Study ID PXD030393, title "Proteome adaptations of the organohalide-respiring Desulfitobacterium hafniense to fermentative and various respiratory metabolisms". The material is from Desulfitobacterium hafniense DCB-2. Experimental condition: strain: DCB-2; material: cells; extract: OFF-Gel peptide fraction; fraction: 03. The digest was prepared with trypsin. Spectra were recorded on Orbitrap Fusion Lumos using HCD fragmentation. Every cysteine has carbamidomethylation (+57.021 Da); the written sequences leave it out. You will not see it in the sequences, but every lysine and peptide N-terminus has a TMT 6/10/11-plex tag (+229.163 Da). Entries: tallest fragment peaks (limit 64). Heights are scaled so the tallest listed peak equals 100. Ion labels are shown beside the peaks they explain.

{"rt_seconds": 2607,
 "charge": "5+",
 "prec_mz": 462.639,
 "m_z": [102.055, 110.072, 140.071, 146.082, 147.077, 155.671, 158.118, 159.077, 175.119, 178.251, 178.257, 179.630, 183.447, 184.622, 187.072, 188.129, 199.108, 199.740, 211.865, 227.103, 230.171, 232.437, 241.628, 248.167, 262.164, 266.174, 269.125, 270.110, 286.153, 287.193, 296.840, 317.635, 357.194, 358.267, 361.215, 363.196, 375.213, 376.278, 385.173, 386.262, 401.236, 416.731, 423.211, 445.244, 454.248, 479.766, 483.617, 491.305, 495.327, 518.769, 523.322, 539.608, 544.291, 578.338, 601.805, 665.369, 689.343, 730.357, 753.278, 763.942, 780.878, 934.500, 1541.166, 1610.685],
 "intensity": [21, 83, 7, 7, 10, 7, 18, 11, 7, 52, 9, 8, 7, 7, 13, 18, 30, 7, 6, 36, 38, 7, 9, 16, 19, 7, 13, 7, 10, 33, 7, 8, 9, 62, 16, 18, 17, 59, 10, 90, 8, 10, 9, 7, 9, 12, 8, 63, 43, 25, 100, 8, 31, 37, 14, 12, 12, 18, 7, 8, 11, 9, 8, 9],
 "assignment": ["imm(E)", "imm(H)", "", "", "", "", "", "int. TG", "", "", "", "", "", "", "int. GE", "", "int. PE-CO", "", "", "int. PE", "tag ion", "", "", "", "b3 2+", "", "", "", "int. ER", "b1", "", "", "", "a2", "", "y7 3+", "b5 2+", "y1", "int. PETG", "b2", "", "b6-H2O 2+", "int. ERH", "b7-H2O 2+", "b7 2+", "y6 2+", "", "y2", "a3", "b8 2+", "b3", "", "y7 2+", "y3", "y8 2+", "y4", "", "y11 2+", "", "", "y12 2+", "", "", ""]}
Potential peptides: {"GVHPETGEADERHSSDK": "99%"}
PTMs: only the fixed ones
Intensity explained: 73%
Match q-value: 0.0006
Protein match: Elongation factor G (fusA, B8G1W3)
Location: 289-305
Neutral mass: 2308.159 Da